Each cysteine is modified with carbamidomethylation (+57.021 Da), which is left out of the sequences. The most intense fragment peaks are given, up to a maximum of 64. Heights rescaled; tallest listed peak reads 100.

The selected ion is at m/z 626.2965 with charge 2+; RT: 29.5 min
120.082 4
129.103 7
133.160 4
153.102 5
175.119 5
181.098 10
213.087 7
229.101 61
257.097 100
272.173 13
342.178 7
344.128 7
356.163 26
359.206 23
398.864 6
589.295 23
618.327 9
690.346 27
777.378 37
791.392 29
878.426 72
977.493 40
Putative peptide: (+42.01)-TMVTSTTEPSR 90%
PTMs: acetylation on the N-terminus | Molecular formula: C50H86N14O21S | Calculated monoisotopic mass: 1250.5813 Da | Precursor mass error: -2.3 ppm | Cleavages seen: 7 of 10 | Protein match: Glucosidase 2 subunit beta (PRKCSH, P14314) | Protein's organism: Homo sapiens | Measured neutral mass: 1250.578 Da | Stretches of unproven order: T1-M2, T7-E8, P9-S10
Interpreted peaks: y1 175.119; b2-H2O 257.097; y3-NH3 342.178; b3-H2O 356.163; y3 359.206; y5 589.295; y6 690.346; y7 777.378; y8 878.426; y9 977.493

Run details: The biological source of the sample is Homo sapiens. Fragmentation: HCD.